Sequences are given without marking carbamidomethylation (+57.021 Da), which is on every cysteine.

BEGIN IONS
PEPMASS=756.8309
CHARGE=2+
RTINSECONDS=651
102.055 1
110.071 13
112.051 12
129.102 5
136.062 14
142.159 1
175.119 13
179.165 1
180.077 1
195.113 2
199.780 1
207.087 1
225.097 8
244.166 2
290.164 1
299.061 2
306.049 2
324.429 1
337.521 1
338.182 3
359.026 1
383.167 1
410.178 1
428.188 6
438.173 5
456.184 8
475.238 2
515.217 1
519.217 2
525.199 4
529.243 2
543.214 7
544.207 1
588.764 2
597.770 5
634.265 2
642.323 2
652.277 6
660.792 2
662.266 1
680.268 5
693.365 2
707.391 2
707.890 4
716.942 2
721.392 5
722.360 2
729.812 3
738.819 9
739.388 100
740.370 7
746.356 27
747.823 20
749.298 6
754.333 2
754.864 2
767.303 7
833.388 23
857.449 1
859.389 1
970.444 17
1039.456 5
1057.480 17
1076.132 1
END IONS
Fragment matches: 110.071 -> imm(H) | 175.119 -> y1 | 207.087 -> internal SH-H2O | 225.097 -> internal SH | 338.182 -> y2 | 428.188 -> a5 | 438.173 -> b5-H2O | 456.184 -> b5 | 475.238 -> y3 | 515.217 -> a6 | 525.199 -> b6-H2O | 529.243 -> y9++ | 543.214 -> b6 | 588.764 -> y10-H2O++ | 597.770 -> y10++ | 652.277 -> a7 | 660.792 -> y12-H2O++ | 662.266 -> b7-H2O | 680.268 -> b7 | 746.356 -> y6 | 747.823 -> precursor-H2O++ | 749.298 -> b8-H2O | 767.303 -> b8 | 833.388 -> y7 | 970.444 -> y8 | 1057.480 -> y9
Peptide: SSGSHSHSPSSHYR (confidence 99%)
Mods: none | Monoisotopic mass: 1511.6502 Da | Precursor error: -1.9 ppm | Share of listed intensity explained: 50% | Backbone bonds with an ion: 8 of 13 | Protein: Protein MTSS 1 (MTSS1, O43312) | Position in protein: 287-300 | Species: Homo sapiens | Precursor neutral mass: 1511.647 Da

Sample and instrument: The material is from Homo sapiens. Conditions of this sample: run type: fraction series; strain: MHCC97H; material: cells; health: hepatocellular carcinoma; method: Q Exactive, data-dependent LC-MS/MS. Precursors were fragmented using HCD.